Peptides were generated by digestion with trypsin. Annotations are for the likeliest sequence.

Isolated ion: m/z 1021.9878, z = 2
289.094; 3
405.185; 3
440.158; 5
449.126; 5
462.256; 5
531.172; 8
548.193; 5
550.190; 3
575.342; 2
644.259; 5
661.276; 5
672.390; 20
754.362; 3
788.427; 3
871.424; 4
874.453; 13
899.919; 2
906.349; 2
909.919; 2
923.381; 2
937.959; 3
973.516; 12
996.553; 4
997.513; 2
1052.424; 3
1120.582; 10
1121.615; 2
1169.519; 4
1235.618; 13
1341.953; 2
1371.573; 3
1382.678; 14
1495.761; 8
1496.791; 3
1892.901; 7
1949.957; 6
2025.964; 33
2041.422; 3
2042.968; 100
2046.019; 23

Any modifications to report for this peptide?
Yes, it has carbamidomethylation on C2 and carbamidomethylation on C3.

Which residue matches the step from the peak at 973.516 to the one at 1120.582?
The gap equals 147.066 and corresponds to phenylalanine (F), which has a residue mass of 147.068.

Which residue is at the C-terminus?
K = lysine.

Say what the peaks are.
ion	m/z
y4	462.256
y5	575.342
y6	672.390
y8	874.453
y9	973.516
y10	1120.582
y11	1235.618
y12	1382.678
y13	1495.761
b2	289.094
b3	449.126
b4	548.193
b5	661.276
b7	923.381
b9	1169.519
b11	1371.573
b4-17	531.172
b5-17	644.259
b7-17	906.349
b8-18	1052.424

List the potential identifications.
QC(+57.02)C(+57.02)VLFDFVSDPLSDLK
How sure: confident

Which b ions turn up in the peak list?
b2, b3, b4, b5, b7, b9 and b11.

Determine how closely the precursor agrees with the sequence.
The calculated m/z equals 1021.9817; accordingly, the error equals +5.9 ppm.